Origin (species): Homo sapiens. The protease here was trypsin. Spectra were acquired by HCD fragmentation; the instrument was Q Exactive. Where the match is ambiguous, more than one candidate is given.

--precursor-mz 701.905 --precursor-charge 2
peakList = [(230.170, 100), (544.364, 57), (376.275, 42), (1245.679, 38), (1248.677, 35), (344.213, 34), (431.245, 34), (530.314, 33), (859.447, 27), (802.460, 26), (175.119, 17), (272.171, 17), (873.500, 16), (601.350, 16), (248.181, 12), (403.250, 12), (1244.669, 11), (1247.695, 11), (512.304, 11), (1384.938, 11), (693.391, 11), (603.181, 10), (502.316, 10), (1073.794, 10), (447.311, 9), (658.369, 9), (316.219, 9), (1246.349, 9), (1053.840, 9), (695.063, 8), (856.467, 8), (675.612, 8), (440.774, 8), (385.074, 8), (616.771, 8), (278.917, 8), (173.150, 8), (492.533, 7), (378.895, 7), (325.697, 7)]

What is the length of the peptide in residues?
A total of 10 residues.

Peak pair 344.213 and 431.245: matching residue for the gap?
The spacing of 87.032 matches serine (S), whose residue mass is 87.032.

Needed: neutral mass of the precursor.
1401.795 Da, calculated as (m/z − 1.00728) × 2.

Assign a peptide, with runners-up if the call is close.
[TMT6plex]-NSVAGSNPAK[TMT6plex]
Reliability: 0.99
Lower-ranked matches: none in contention

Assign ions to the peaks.
376.275	y1
447.311	y2
544.364	y3
802.460	y6
873.500	y7
344.213	b1
431.245	b2
530.314	b3
601.350	b4
658.369	b5
859.447	b7
856.467	y7-NH3
512.304	b3-H2O
316.219	a1
403.250	a2
502.316	a3
693.391	precursor-NH3 2+
230.170	cleaved tag

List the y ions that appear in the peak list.
y1, y2, y3, y6 and y7.

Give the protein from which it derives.
Ankyrin repeat and LEM domain-containing protein 2 (ANKLE2, Q86XL3), residues 900 to 909.

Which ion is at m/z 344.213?
The annotation at m/z 344.213 is b1, which stands for the first residue (N), charge 1+.

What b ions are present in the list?
b1, b2, b3, b4, b5 and b7.